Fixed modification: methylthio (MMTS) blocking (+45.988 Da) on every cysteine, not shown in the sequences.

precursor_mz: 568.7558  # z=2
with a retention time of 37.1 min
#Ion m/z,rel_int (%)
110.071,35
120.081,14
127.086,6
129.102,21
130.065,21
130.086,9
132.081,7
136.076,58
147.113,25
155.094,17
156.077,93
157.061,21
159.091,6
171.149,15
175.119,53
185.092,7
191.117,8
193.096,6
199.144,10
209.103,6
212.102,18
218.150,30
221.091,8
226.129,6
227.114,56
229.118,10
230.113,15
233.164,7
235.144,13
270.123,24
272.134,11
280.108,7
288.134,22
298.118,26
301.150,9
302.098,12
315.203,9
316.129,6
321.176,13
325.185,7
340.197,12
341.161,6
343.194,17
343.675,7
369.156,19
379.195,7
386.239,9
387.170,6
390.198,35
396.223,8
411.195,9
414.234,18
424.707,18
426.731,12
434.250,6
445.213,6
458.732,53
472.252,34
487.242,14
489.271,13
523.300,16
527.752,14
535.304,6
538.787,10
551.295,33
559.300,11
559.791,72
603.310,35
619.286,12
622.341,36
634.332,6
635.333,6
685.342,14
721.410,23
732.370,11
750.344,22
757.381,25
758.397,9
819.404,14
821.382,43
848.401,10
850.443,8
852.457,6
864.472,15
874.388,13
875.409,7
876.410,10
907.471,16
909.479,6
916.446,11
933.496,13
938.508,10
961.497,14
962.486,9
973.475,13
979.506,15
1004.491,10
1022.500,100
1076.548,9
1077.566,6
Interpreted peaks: y1 +K (147.113) | y2 +A (218.150) | y4 +GD (390.198) | y5 +V (489.271) | y6 +N (603.310) | y7 +M[Oxidation] (750.344) | y8 +A (821.382) | y8²⁺ (411.195) | b2 +EW (316.129) | b3 +A (387.170) | y1-H2O (129.102) | y1-NH3 (130.086) | y8-CH4SO (757.381) | y8-CH4SO²⁺ (379.195) | b2-H2O (298.118) | b3-H2O (369.156) | a2 (288.134) | immonium W (159.091)
Best match: EWAM[Oxidation]NVGDAK, almost certain
Modified residues: oxidation on M4 | Theoretical neutral mass: 1135.4968 Da | Explained intensity: 20% | Bond coverage: 7 of 9 | Protein match: Catechol O-methyltransferase (Comt, P22734) | Location: 80-89 | Organism: Rattus norvegicus | Stretches of unproven order: E1-W2, G7-D8
Likely also present: RDYLHYIR, charge 2, m/z 568.30; its peaks: y1 (175.119) | b2 (272.134) | b5 (685.342) | b6 (848.401) | y6 (864.472) | y7 (979.506)

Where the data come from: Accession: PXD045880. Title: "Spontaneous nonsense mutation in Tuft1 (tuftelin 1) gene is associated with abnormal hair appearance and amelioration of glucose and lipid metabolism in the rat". Taxonomy: Rattus norvegicus. Proteins were cut into peptides with trypsin. MS instrument: Orbitrap Exploris 480 | fragmentation: HCD.